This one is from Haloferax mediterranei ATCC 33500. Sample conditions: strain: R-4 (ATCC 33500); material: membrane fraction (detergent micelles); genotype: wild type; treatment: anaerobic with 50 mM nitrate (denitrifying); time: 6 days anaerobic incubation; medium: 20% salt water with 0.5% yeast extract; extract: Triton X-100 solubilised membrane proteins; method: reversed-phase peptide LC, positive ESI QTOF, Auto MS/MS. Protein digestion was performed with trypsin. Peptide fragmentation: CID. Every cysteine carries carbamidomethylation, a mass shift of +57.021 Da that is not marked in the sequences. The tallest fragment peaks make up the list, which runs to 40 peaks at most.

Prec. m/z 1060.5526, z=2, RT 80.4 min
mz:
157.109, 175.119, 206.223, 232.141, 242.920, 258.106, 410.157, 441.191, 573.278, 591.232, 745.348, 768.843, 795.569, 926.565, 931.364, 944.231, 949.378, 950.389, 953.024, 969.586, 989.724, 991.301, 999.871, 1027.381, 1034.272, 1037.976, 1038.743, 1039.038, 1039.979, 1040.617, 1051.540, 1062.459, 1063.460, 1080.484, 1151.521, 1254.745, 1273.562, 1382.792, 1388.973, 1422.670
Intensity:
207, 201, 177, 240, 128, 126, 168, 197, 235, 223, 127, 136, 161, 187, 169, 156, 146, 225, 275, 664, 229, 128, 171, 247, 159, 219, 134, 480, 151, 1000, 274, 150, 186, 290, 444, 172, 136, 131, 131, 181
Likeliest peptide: ESATGYEQTLAPTLLK[+43.0058]AAGR, probability 25%; else anything else, probability 75%
Measured neutral mass: 2119.091 Da
Fragment assignments:
157.109 → y(1)-H2O
175.119 → y(1)
232.141 → y(2)
258.106 → internal EQ
591.232 → b(6)-H2O
949.378 → b(9)-H2O
950.389 → b(9)-NH3
969.586 → y(9)
1040.617 → y(10)
1051.540 → precursor-H2O²⁺
1062.459 → b(10)-H2O
1063.460 → b(10)-NH3
1080.484 → b(10)
1151.521 → b(11)
1254.745 → y(12)
1382.792 → y(13)